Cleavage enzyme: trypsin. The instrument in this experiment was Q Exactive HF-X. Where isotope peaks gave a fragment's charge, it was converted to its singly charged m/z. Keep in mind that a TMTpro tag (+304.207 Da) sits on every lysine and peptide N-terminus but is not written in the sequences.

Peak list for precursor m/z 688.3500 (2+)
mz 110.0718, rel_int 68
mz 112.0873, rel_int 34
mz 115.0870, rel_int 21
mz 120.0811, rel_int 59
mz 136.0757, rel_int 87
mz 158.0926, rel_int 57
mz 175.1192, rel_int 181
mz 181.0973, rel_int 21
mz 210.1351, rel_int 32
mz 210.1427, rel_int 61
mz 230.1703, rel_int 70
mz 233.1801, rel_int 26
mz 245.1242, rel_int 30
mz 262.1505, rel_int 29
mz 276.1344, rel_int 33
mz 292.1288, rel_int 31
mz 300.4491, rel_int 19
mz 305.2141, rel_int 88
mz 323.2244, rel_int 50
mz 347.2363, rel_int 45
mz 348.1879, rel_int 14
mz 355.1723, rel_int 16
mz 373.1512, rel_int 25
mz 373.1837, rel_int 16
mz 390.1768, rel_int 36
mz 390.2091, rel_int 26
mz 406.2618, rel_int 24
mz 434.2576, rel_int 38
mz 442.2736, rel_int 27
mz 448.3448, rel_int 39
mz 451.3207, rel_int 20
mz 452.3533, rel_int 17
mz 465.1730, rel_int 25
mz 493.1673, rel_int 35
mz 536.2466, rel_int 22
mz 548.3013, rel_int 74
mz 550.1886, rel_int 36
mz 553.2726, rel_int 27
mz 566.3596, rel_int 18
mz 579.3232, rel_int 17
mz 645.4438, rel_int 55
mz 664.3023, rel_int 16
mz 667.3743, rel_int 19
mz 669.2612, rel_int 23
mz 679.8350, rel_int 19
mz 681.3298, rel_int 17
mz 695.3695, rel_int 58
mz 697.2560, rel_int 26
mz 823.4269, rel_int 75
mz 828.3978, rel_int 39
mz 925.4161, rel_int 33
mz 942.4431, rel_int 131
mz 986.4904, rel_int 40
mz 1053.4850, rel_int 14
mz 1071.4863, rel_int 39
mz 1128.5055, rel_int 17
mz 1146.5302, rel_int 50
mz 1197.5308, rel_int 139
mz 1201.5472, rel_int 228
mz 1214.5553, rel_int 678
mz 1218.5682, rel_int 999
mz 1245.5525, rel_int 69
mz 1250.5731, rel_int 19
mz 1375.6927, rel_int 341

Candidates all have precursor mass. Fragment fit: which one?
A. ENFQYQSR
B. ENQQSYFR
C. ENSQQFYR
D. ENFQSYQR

Candidate A. Counting the matched b and y ions gives 12 for A, 5 for B, 5 for C and 9 for D.

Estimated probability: 99%
Explained peaks:
y1	175.1192
y2	262.1505
y3	390.2091
y4	553.2726
y5	681.3298
y6	828.3978
y7	942.4431
b1	434.2576
b2	548.3013
b3	695.3695
b4	823.4269
b5	986.4904
y1-17	158.0926
y2-17	245.1242
y3-17	373.1837
y4-17	536.2466
y5-17	664.3023
y7-17	925.4161
a1	406.2618
a3	667.3743
p-17^2+	679.8350
p	1375.6927
internal NFQ	390.1768
immonium R-17	112.0873
immonium F	120.0811
immonium Y	136.0757
tag ion	305.2141